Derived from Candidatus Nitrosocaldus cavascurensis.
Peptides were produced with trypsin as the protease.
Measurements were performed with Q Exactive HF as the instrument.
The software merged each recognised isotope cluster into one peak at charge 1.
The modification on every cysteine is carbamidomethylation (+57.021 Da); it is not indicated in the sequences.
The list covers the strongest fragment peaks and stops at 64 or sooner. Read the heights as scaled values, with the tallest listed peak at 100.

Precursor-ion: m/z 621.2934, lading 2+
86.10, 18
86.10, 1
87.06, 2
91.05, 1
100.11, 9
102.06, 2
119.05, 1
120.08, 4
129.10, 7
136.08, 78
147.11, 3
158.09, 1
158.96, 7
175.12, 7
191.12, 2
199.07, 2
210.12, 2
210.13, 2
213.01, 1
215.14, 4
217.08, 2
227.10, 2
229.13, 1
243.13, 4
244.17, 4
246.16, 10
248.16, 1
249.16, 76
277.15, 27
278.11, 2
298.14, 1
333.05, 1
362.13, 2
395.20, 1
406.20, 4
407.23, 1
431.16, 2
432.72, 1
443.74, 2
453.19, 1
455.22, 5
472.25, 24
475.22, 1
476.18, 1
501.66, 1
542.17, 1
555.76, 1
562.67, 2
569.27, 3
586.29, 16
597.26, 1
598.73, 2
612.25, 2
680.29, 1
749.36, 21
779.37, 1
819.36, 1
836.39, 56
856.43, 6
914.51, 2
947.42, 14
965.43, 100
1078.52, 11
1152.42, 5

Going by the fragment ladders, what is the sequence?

Neutral precursor mass: 1240.572 Da, from m/z 621.2934 at charge 2+.

Take water plus a proton (19.018) as the start and read the y series from the C-terminus:
y1 175.12: +156.10 = R
y2 246.16: +71.04 = A
y4 472.25: +226.09 = a gap that may be E + P (this step gives no order)
y5 586.29: +114.04 = N
y6 749.36: +163.07 = Y
y7 836.39: +87.03 = S
y8 965.43: +129.04 = E
y9 1078.52: +113.09 = L/I
Beyond the last y ion, up to the whole peptide (MH+): 163.06 = Y

b series, N-terminal end first, starting from the mass of a proton (1.007):
b2 277.15: +276.14 = a gap that may be L/I + Y (this step gives no order)
b3 406.20: +129.05 = E

Putting the steps together: YLESYN[226.09]AR. This is not a full sequence. L stands for leucine or isoleucine, which have the same mass.

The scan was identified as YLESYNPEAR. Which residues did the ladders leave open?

226.09 Da is PE, whose residues add up to 226.095.
The whole peptide comes to 1240.572 Da, against 1240.572 measured.

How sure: confident
Ions assigned:
| m/z | ion |
|---|---|
| 175.12 | y1 |
| 246.16 | y2 |
| 472.25 | y4 |
| 586.29 | y5 |
| 749.36 | y6 |
| 836.39 | y7 |
| 965.43 | y8 |
| 1078.52 | y9 |
| 277.15 | b2 |
| 406.20 | b3 |
| 158.09 | y1-NH3 |
| 229.13 | y2-NH3 |
| 455.22 | y4-NH3 |
| 569.27 | y5-NH3 |
| 819.36 | y7-NH3 |
| 947.42 | y8-H2O |
| 475.22 | b4-H2O |
| 249.16 | a2 |
| 199.07 | internal-ES-H2O |
| 215.14 | internal-LE-CO |
| 217.08 | internal-ES |
| 227.10 | internal-PE |
| 243.13 | internal-LE |
| 278.11 | internal-YN |
| 298.14 | internal-PEA |
| 86.10 | imm(L/I) |
| 87.06 | imm(N) |
| 102.06 | imm(E) |
| 136.08 | imm(Y) |